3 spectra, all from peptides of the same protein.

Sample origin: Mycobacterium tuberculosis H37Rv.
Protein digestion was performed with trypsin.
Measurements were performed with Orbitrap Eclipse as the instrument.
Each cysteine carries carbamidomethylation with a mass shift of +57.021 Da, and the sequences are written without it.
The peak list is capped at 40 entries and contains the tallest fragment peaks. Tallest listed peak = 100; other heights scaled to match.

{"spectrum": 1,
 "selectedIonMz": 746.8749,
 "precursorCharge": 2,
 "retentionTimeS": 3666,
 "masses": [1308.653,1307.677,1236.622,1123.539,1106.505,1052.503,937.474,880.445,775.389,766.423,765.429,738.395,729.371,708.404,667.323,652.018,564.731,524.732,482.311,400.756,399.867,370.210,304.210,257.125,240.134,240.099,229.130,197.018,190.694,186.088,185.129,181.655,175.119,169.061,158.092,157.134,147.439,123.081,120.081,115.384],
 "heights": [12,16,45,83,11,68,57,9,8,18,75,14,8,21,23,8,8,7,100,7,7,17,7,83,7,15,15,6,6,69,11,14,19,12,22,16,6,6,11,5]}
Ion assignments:
175.119 y1 +R
482.311 y4 +PPL
708.404 y6 +PE
765.429 y7 +G
880.445 y8 +D
937.474 y9 +G
1052.503 y10 +D
1123.539 y11 +A
1236.622 y12 +L
186.088 b2 +NA
257.125 b3 +A
370.210 b4 +L
1106.505 y11-NH3
169.061 b2-NH3
240.099 b3-NH3
158.092 a2
229.130 a3
157.134 internal-AL-CO
185.129 internal-AL
Putative IDs:
1) NAALADGDGPEPPLR | 0.99

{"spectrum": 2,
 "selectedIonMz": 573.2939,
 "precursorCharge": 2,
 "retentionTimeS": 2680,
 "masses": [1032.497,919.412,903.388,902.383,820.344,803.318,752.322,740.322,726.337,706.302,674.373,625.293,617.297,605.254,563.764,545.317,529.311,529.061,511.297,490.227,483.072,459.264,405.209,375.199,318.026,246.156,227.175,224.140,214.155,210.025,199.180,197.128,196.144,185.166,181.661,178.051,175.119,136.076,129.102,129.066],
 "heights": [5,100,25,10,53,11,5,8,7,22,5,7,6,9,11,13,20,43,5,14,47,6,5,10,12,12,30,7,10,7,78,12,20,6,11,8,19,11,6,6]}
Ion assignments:
175.119 y1 +R
246.156 y2 +A
375.199 y3 +E
490.227 y4 +D
605.254 y5 +D
706.302 y6 +T
820.344 y7 +N
919.412 y8 +V
1032.497 y9 +I
227.175 b2 +LI
803.318 y7-NH3
902.383 y8-NH3
199.180 a2
Putative IDs:
1) LIVNTDDEAR | 0.99

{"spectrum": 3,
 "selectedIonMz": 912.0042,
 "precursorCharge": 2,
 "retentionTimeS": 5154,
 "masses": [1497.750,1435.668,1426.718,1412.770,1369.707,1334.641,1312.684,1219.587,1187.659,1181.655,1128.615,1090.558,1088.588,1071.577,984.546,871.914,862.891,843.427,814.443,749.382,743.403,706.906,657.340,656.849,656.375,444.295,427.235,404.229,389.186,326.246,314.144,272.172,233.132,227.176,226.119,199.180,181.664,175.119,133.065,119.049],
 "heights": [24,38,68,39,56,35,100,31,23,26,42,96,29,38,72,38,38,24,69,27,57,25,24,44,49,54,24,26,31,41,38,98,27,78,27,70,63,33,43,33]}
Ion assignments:
175.119 y1 +R
444.295 y4 +GLV
656.375 y6 +PD
743.403 y7 +S
814.443 y8 +A
984.546 y10 +GL
1071.577 y11 +S
1128.615 y12 +G
1312.684 y14 +PS
656.849 y14^2+
1369.707 y15 +G
1426.718 y16 +G
1497.750 y17 +A
749.382 y17^2+
227.176 b2 +II
326.246 b3 +V
199.180 a2
Putative IDs:
1) IIVAGGPSGSGLASPDGLVR | 0.99

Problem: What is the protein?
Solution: D-inositol 3-phosphate glycosyltransferase (mshA, P9WMY7).

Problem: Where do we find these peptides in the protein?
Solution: NAALADGDGPEPPLR (185-199), LIVNTDDEAR (213-222), IIVAGGPSGSGLASPDGLVR (295-314).

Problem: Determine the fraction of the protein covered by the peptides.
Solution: Together they cover 45 out of 480 residues (9%).